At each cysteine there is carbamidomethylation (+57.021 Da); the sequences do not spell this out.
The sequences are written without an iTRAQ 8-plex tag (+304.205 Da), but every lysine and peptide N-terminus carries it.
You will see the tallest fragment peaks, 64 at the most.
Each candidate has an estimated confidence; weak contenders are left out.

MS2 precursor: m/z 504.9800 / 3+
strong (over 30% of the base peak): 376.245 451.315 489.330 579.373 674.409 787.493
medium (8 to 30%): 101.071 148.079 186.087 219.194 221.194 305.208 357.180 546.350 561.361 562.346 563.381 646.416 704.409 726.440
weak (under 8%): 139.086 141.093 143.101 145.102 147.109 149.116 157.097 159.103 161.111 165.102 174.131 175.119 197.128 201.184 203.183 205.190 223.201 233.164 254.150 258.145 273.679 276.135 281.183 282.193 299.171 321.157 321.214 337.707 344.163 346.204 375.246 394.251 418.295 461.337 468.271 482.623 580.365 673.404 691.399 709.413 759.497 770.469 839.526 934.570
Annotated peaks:
mz,ion
451.315,y1
579.373,y2
726.440,y3
839.526,y4
376.245,b1
489.330,b2
546.350,b3
674.409,b4
787.493,b5
561.361,y2-H2O
562.346,y2-NH3
709.413,y3-NH3
770.469,b5-NH3
461.337,a2
646.416,a4
759.497,a5
186.087,internal-GQ
299.171,internal-IGQ
101.071,imm Q
305.208,whole tag
Proposed peptides:
1. AIGQLFQK, probability 0.99
PTMs: only the fixed ones
Calculated monoisotopic mass: 1511.9285 Da
Precursor error: -6.8 ppm
Intensity explained: 65%
Bonds covered: 7 of 7
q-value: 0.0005

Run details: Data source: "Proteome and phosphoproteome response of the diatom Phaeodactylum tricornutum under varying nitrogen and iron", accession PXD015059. This one is from Phaeodactylum tricornutum. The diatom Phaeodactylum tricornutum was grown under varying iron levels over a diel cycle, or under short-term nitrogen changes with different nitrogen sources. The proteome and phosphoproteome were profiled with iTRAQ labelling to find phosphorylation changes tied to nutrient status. Recorded for this sample: material: cells. Digestion of the proteins employed trypsin. Instrument = LTQ Orbitrap Velos.